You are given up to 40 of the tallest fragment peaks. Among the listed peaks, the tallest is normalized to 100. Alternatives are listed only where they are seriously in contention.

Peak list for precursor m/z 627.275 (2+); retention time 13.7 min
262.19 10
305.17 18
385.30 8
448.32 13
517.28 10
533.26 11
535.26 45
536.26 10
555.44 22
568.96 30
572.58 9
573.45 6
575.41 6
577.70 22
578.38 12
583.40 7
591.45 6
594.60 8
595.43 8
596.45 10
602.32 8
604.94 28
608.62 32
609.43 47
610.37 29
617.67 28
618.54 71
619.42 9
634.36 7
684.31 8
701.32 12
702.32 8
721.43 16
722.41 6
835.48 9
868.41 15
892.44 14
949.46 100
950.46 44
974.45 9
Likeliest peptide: [Carbamidomethyl]-SC[Carbamidomethyl]GGNSVSSVDK [80%]
What each peak is:
262.19 10 y2
305.17 18 b2
385.30 8 ?
448.32 13 y4
517.28 10 y5-18
533.26 11 b5
535.26 45 y5
536.26 10 y5 iso1
555.44 22 y11^2
568.96 30 ?
572.58 9 ?
573.45 6 ?
575.41 6 ?
577.70 22 ?
578.38 12 ?
583.40 7 ?
591.45 6 ?
594.60 8 ?
595.43 8 ?
596.45 10 ?
602.32 8 b6-18
604.94 28 ?
608.62 32 ?
609.43 47 ?
610.37 29 ?
617.67 28 ?
618.54 71 p-18^2
619.42 9 ?
634.36 7 y6
684.31 8 ?
701.32 12 b7-18
702.32 8 ?
721.43 16 y7
722.41 6 y7 iso1
835.48 9 y8
868.41 15 ?
892.44 14 y9
949.46 100 y10
950.46 44 y10 iso1
974.45 9 b10-18

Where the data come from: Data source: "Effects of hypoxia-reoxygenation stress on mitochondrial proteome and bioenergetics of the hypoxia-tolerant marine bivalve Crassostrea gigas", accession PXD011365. Species of origin: Magallana gigas. Gill mitochondria isolated; total proteins separated by 1D PAGE and in-gel trypsin digested (LTQ Orbitrap Classic), or phosphoproteins enriched with Pro-Q Diamond, short 1D PAGE cleanup, in-gel digestion, StageTips; C18 nanoLC, data-dependent CID MS/MS on LTQ Orbitrap Velos. Sample conditions: material: gill mitochondria; extract: phosphoprotein-enriched mitochondrial proteins. Digestion protease: trypsin. Tandem mass spectra were obtained by CID. Fragment masses are of low resolution, good to about 0.5 m/z.